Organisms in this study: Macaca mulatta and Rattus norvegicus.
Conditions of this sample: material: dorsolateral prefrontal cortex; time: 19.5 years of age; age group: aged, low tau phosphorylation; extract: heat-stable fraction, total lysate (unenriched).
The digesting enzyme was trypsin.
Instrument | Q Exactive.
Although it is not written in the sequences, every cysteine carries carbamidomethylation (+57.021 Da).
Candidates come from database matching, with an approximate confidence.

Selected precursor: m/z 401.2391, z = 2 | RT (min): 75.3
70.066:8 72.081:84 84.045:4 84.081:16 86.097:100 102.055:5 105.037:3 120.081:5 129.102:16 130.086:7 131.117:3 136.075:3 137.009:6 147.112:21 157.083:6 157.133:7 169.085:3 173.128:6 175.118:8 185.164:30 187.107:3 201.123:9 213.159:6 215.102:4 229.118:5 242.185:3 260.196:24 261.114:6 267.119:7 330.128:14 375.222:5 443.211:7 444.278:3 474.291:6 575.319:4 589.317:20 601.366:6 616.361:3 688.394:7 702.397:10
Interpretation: VLDVDIK (prob. 99%)
PTMs: none
Theoretical neutral mass: 800.4644 Da
Mass error: -0.9 ppm
Explained intensity: 79%
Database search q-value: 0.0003
Neutral mass: 800.464 Da
Peaks accounted for: 147.112 [y1], 260.196 [y2], 375.222 [y3], 474.291 [y4], 589.317 [y5], 702.397 [y6], 213.159 [b2], 129.102 [y1-18], 130.086 [y1-17], 242.185 [y2-18], 185.164 [a2], 187.107 [int DV-28], 201.123 [int LD-28], 215.102 [int DV], 229.118 [int LD], 330.128 [int DVD], 443.211 [int LDVD], 72.081 [V immonium], 84.081 [K-17 immonium], 86.097 [L/I immonium]